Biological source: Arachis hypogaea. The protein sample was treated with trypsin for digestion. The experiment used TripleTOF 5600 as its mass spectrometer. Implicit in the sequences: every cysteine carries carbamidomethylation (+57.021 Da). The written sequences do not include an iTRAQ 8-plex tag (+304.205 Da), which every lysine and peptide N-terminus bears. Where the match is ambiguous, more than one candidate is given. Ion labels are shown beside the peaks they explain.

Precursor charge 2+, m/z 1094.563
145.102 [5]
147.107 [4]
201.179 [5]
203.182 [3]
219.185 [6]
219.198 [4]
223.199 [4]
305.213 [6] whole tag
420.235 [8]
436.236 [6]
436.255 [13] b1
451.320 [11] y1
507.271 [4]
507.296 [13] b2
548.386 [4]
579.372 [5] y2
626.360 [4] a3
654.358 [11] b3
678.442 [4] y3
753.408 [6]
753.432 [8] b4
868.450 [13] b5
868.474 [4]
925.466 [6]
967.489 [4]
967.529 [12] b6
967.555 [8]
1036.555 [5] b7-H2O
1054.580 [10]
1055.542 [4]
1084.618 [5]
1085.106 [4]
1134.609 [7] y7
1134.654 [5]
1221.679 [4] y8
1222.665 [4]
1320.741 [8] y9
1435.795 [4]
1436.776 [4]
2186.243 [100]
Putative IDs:
1) MAFVDVSPEETVQK	0.99
Modifications: only the fixed ones
Formula: C83[13C]14H158N22[15N]2O30S
Intensity explained: 36%
Bonds covered: 10 of 13
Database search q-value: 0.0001
Order not shown by the fragments: P8-T11